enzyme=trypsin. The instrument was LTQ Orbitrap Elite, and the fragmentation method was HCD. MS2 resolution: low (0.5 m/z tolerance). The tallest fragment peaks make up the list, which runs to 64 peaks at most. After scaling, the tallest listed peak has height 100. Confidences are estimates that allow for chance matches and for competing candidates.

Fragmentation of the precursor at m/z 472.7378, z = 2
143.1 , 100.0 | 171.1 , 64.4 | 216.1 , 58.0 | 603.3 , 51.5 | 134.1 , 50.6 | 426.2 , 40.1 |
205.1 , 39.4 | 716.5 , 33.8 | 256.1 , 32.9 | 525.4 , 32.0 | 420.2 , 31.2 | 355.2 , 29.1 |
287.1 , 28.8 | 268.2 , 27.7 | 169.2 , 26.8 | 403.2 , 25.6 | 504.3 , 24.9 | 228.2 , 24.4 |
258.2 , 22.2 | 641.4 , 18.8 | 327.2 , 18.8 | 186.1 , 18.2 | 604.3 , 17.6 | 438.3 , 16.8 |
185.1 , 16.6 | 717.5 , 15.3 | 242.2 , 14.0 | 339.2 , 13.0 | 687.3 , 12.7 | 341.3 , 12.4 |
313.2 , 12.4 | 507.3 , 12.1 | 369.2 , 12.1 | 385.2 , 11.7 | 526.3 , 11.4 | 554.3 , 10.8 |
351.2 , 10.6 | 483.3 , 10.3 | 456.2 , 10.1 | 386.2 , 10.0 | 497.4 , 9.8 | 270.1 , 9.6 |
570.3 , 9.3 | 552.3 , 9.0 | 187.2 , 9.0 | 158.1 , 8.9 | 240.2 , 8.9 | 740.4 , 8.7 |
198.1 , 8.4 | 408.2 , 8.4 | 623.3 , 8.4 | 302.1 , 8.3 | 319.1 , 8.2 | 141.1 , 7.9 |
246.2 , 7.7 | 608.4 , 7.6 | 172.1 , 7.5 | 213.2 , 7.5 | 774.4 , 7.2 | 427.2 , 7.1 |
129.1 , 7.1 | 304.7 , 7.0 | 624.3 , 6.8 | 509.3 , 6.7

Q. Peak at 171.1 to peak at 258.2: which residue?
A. The difference is 87.1, which corresponds to serine (S), residue mass 87.0.

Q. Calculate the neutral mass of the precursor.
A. 943.461 Da. Working: subtract the proton mass 1.00728 from the m/z, then multiply by 2.

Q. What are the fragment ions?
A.
  134.1 y1+ +D
  205.1 y2+ +A
  319.1 y3+ +N
  420.2 y4+ +T
  687.3 y7+ +PAV
  774.4 y8+ +S
  171.1 b2+ +AV
  258.2 b3+ +S
  355.2 b4+ +P
  426.2 b5+ +A
  525.4 b6+ +V
  740.4 b8+ +TN
  302.1 y3-NH3+
  403.2 y4-NH3+
  240.2 b3-H2O+
  408.2 b5-H2O+
  507.3 b6-H2O+
  608.4 b7-H2O+
  143.1 a2+
  327.2 a4+
  497.4 a6+
  427.2 b5+ M+1
  526.3 b6+ M+1

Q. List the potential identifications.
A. AVSPAVTNAD
Estimated confidence: 0.99

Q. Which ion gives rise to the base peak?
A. The signal at m/z 143.1 corresponds to a2+, namely the first 2 residues (AV), charge 1+, minus CO.